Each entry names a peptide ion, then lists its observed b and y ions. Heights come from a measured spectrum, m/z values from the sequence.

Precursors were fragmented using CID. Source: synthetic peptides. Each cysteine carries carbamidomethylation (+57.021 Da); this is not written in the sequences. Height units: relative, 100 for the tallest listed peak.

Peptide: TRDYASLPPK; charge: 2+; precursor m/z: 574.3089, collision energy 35
244.17 12 y2
258.16 2 b2
271.17 1 y5^2
304.15 1 b5^2
341.22 62 y3
373.18 5 b3
388.22 1 y7^2
404.20 1 b7^2
452.73 2 b8^2
454.30 3 y4
501.26 2 b9^2
523.79 1 y9^2
536.25 1 b4
541.33 3 y5
607.28 2 b5
612.37 1 y6
694.32 7 b6
775.43 4 y7
807.40 100 b7
890.46 4 y8
904.45 5 b8
1001.51 1 b9

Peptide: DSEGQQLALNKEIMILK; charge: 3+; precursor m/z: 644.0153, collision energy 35
187.14 1 y3^2
203.07 3 b2
260.20 1 y2
309.21 1 y5^2
332.11 2 b3
373.28 1 y3
389.13 2 b4
437.78 3 y7^2
494.80 8 y8^2
504.32 3 y4
517.19 2 b5
551.34 22 y9^2
586.86 21 y10^2
592.80 1 b11^2
617.41 9 y5
657.32 1 b12^2
707.43 32 y12^2
713.86 3 b13^2
746.45 6 y6
758.33 4 b7
771.46 19 y13^2
779.38 2 b14^2
799.97 80 y14^2
829.37 6 b8
835.92 2 b15^2
864.49 100 y15^2
874.54 2 y7
892.47 2 b16^2
908.01 1 y16^2
942.45 1 b9
988.59 2 y8
1056.50 1 b10
1101.67 1 y9
1172.71 1 y10
1184.59 1 b11
1285.79 1 y11
1313.63 1 b12
1426.72 1 b13

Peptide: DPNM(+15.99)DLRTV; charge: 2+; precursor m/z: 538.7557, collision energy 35
213.09 8 b2
219.13 21 y2
244.66 1 y4^2
302.18 1 y5^2
327.13 7 b3
375.24 73 y3
429.69 26 b7^2
432.72 78 y7^2
474.17 29 b4
480.22 84 b8^2
481.24 100 y8^2
488.32 67 y4
589.19 35 b5
603.35 55 y5
702.28 35 b6
750.38 36 y6
858.38 38 b7
864.42 25 y7
959.43 4 b8
961.48 1 y8

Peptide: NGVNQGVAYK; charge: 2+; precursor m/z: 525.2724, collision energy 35
172.07 4 b2
269.16 1 y5^2
271.14 32 b3
310.18 12 y2
333.18 1 y6^2
381.21 26 y3
385.18 4 b4
390.21 6 y7^2
439.74 4 y8^2
468.25 11 y9^2
480.28 5 y4
513.24 11 b5
537.30 17 y5
570.26 1 b6
665.36 11 y6
669.33 5 b7
740.37 3 b8
779.40 100 y7
878.47 10 y8
903.43 5 b9
935.49 2 y9

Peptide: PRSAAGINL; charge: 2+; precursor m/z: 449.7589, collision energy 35
132.10 1 y1
242.14 1 b5^2
246.14 43 y2
254.16 5 b2
270.65 1 b6^2
327.19 10 b7^2
341.19 1 b3
359.23 2 y3
384.21 89 b8^2
401.23 1 y8^2
412.23 6 b4
416.25 3 y4
483.27 13 b5
487.29 2 y5
540.29 12 b6
558.32 1 y6
645.36 3 y7
653.37 100 b7
767.42 15 b8
801.46 1 y8

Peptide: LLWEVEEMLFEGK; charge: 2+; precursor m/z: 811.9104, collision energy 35
333.18 18 y3
413.25 8 b3
427.21 2 y7^2
480.25 91 y4
541.27 4 y9^2
542.30 29 b4
593.33 39 y5
641.37 30 b5
698.83 100 y11^2
724.37 33 y6
755.37 26 y12^2
770.41 25 b6
853.41 38 y7
899.45 21 b7
982.46 91 y8
1030.49 47 b8
1081.52 72 y9
1143.58 91 b9
1210.57 35 y10
1290.64 38 b10
1396.65 51 y11
1419.69 40 b11
1476.71 7 b12
1509.73 1 y12

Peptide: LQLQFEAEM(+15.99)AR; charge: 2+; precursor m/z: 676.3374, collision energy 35
242.15 39 b2
246.16 4 y2
355.23 17 b3
361.66 1 y6^2
393.19 12 y3
435.19 2 y7^2
483.29 14 b4
499.22 1 y8^2
522.23 24 y4
555.77 24 y9^2
593.27 33 y5
619.80 8 y10^2
630.36 16 b5
722.31 46 y6
759.40 11 b6
830.44 8 b7
869.38 88 y7
959.48 6 b8
997.44 54 y8
1106.52 5 b9
1110.52 100 y9
1177.56 5 b10
1238.58 1 y10

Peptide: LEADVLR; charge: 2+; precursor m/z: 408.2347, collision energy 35
175.12 2 y1
243.13 45 b2
287.17 1 y5^2
288.20 3 y2
314.17 4 b3
351.69 1 y6^2
387.27 4 y3
429.20 2 b4
502.30 9 y4
528.27 1 b5
573.34 100 y5
641.35 1 b6
702.38 7 y6

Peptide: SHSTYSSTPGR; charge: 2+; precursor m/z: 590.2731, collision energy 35
175.12 15 y1
225.10 45 b2
232.14 7 y2
259.14 1 y5^2
312.13 14 b3
329.19 25 y3
332.14 13 b6^2
375.66 9 b7^2
384.19 8 y7^2
413.18 7 b4
426.18 12 b8^2
430.24 13 y4
434.71 5 y8^2
478.23 1 y9^2
503.22 20 b10^2
517.27 40 y5
576.24 69 b5
604.30 42 y6
663.27 12 b6
750.31 16 b7
767.37 36 y7
851.35 12 b8
868.42 54 y8
948.41 2 b9
955.45 100 y9
1005.43 25 b10

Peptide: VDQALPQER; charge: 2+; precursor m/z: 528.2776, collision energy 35
175.12 23 y1
215.10 8 b2
265.14 6 y4^2
304.16 12 y2
321.68 1 y5^2
343.16 45 b3
414.20 60 b4
421.23 77 y7^2
432.22 8 y3
478.74 12 y8^2
624.34 3 b6
642.36 100 y5
713.39 62 y6
752.39 4 b7
841.45 9 y7
881.44 6 b8
956.48 3 y8

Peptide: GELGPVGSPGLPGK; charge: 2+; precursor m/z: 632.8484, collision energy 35
187.07 1 b2
204.13 3 y2
300.16 2 b3
301.19 80 y3
328.19 1 y7^2
356.70 1 y8^2
357.18 8 b4
406.24 1 y9^2
414.27 2 y4
454.76 21 y10^2
471.29 1 y5
483.27 22 y11^2
539.82 51 y12^2
553.30 22 b6
568.35 30 y6
604.34 1 y13^2
610.32 7 b7
655.38 11 y7
697.35 15 b8
712.40 39 y8
794.40 1 b9
811.47 2 y9
851.43 2 b10
908.52 32 y10
964.51 100 b11
965.54 47 y11
1061.56 2 b12
1078.63 2 y12
1118.58 1 b13

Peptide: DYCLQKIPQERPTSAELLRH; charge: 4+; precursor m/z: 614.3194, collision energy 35
180.12 1 y4^3
213.13 1 y3^2
223.13 1 y5^3
279.10 2 b2
309.51 1 y8^3
312.18 2 y2
334.20 1 y5^2
369.72 1 y6^2
393.89 1 y10^3
404.69 3 b6^2
413.23 1 y7^2
425.26 6 y3
439.13 6 b3
461.23 3 b7^2
463.76 1 y8^2
479.59 1 y12^3
509.75 1 b8^2
510.26 1 b12^3
512.28 33 y9^2
538.35 7 y4
543.94 1 b13^3
552.21 5 b4
572.95 2 b14^3
590.33 3 y10^2
592.34 9 y15^3
596.63 9 b15^3
638.31 1 b10^2
639.64 1 b16^3
654.85 4 y11^2
667.39 3 y5
677.34 2 b17^3
680.27 8 b5
715.03 1 b18^3
716.36 1 b11^2
718.88 3 y12^2
738.43 2 y6
764.88 1 b12^2
767.41 100 y13^2
780.41 1 y19^3
808.37 6 b6
815.41 2 b13^2
823.95 2 y14^2
825.46 1 y7
858.92 1 b14^2
888.00 3 y15^2
894.44 3 b15^2
921.45 6 b7
926.51 1 y8
952.03 1 y16^2
958.96 7 b16^2
1008.57 1 y17^2
1015.50 2 b17^2
1018.50 1 b8
1023.56 1 y9
1088.59 1 y18^2
1146.56 1 b9
1150.10 1 b19^2
1179.66 1 y10
1275.60 1 b10
1308.70 1 y11
1431.70 1 b11
1436.76 1 y12

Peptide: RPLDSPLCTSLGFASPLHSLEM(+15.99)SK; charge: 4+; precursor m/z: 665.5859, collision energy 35
191.09 1 y3^2
234.14 1 y2
254.16 1 b2
283.14 1 y7^3
285.16 1 b5^2
312.16 1 y5^2
320.83 1 y8^3
333.68 3 b6^2
353.18 1 y9^3
355.67 1 y6^2
367.25 1 b3
381.18 1 y3
382.19 1 y10^3
390.22 3 b7^2
424.20 1 y7^2
454.90 1 y12^3
470.24 6 b8^2
473.90 1 y13^3
480.74 1 y8^2
482.27 1 b4
510.22 1 y4
520.76 4 b9^2
529.27 4 y9^2
540.61 1 y15^3
564.28 7 b10^2
569.30 4 b5
572.79 9 y10^2
574.29 4 y16^3
608.31 15 y11^2
620.82 35 b11^2
623.31 2 y5
649.33 20 b12^2
650.67 7 b18^3
665.33 1 y18^3
681.84 21 y12^2
697.68 2 y19^3
710.34 100 y6
710.35 100 y13^2
717.37 1 b20^3
722.87 5 b13^2
726.69 1 y20^3
758.38 7 b14^2
760.39 1 b21^3
765.03 1 y21^3
766.89 19 y14^2
779.44 4 b7
801.90 3 b15^2
802.73 3 y22^3
809.40 5 b22^3
810.41 9 y15^2
838.41 1 b23^3
847.40 1 y7
850.43 1 b16^2
860.93 13 y16^2
939.47 2 b8
940.95 5 y17^2
960.48 1 y8
975.50 1 b18^2
997.49 1 y18^2
1019.01 1 b19^2
1040.52 1 b9
1057.53 1 y9
1075.56 1 b20^2
1089.53 1 y20^2
1127.55 1 b10
1144.57 1 y10
1203.59 1 y22^2
1215.60 1 y11
1240.64 1 b11
1297.66 1 b12